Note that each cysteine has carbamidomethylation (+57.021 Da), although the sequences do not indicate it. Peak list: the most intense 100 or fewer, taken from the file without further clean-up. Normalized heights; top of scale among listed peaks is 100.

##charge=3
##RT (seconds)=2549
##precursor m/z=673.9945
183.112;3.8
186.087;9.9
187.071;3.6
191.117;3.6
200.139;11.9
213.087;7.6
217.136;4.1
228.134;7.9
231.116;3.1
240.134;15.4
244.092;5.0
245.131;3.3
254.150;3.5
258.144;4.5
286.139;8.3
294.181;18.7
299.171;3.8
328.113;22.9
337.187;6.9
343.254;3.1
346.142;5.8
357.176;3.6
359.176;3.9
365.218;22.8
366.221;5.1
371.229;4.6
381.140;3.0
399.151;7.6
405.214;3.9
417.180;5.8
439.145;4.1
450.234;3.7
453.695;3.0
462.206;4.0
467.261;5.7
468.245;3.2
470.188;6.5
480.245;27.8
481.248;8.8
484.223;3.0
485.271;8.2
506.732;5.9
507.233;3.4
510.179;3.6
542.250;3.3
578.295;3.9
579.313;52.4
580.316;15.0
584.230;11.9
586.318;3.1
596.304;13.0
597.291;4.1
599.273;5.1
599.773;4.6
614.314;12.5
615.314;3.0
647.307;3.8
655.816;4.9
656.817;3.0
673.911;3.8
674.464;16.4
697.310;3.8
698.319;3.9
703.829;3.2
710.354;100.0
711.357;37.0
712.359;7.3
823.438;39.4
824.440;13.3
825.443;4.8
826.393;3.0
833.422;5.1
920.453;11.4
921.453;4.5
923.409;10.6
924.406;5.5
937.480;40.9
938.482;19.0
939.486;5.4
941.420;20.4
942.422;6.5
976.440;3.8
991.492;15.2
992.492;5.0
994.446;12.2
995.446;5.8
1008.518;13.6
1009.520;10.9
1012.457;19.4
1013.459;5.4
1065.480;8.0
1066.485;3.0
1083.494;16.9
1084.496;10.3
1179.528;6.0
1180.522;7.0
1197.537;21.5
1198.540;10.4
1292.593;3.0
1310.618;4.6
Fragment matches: y3++ at 183.112, int(AN) at 186.087, int(DA) at 187.071, int(LN-CO) at 200.139, int(PD) at 213.087, int(LM-CO) at 217.136, int(LN) at 228.134, int(MV) at 231.116, b2-H2O at 240.134, int(NE) at 244.092, int(LM) at 245.131, b2 at 258.144, int(VDA) at 286.139, y2 at 294.181, int(ANL) at 299.171, int(PDD) at 328.113, int(MVD) at 346.142, int(LNE) at 357.176, int(NLM) at 359.176, y3 at 365.218, y3 isotope at 366.221, b3 at 371.229, int(PDDA) at 399.151, int(MVDA) at 417.180, b8-H2O++ at 462.206, b4-H2O at 467.261, b4-NH3 at 468.245, int(PDDAA) at 470.188, y4 at 480.245, y4 isotope at 481.248, b4 at 485.271, b9++ at 506.732, b9++ isotope at 507.233, b10++ at 542.250, y5 at 579.313, y5 isotope at 580.316, int(PDDAAN) at 584.230, a5 at 586.318, b5-H2O at 596.304, b5-NH3 at 597.291, b11++ at 599.273, b11++ isotope at 599.773, b5 at 614.314, b5 isotope at 615.314, b12-NH3++ at 647.307, b12++ at 655.816, y13++ at 703.829, y6 at 710.354, y6 isotope at 711.357, y6 2nd isotope at 712.359, y7 at 823.438, y7 isotope at 824.440, y7 2nd isotope at 825.443, b7 at 826.393, y8-NH3 at 920.453, y8-NH3 isotope at 921.453, b8-H2O at 923.409, b8-H2O isotope at 924.406, y8 at 937.480, y8 isotope at 938.482, y8 2nd isotope at 939.486, b8 at 941.420, b8 isotope at 942.422, y9-NH3 at 991.492, y9-NH3 isotope at 992.492, b9-H2O at 994.446, b9-H2O isotope at 995.446, y9 at 1008.518, y9 isotope at 1009.520, b9 at 1012.457, b9 isotope at 1013.459, b10-H2O at 1065.480, b10-H2O isotope at 1066.485, b10 at 1083.494, b10 isotope at 1084.496, b11-H2O at 1179.528, b11-H2O isotope at 1180.522, b11 at 1197.537, b11 isotope at 1198.540, b12 at 1310.618
Likeliest peptide: EKLNEPDDAANLMVDAFK
Chance of being right: 99%
Not ruled out: nothing close
Modified residues: none | Chemical formula: C87H138N22O31S | Theoretical neutral mass: 2018.9619 Da | Precursor error: -0.1 ppm | Explained intensity: 91% | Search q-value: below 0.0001 | Organism: Chaetomium thermophilum

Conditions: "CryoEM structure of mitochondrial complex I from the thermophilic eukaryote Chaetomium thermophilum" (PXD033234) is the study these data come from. Organism(s): Thermochaetoides thermophila. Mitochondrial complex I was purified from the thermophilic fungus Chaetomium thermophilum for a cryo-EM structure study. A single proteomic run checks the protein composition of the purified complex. Sample conditions: material: purified mitochondrial complex I. Proteins were proteolysed with trypsin. The instrument was Orbitrap Fusion Lumos, and the fragmentation method was HCD.